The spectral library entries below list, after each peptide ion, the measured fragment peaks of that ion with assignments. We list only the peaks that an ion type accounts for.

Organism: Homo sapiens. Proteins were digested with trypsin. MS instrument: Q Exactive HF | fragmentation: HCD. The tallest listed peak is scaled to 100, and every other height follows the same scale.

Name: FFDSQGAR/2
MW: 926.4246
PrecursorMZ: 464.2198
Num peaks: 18
101.072 3 imm(Q)
112.087 2 imm(R-NH3)
120.081 100 imm(F)
158.092 3 y1-NH3
175.119 8 y1
186.088 1 int(QG)
246.157 2 y2
263.103 2 int(FD)
267.149 17 a2
286.150 4 y3-NH3
295.145 2 b2
303.177 3 y3
431.237 2 y4
518.269 17 y5
615.294 2 y6-H2O
616.270 2 y6-NH3
633.295 23 y6
780.354 7 y7
Probability correct: 99%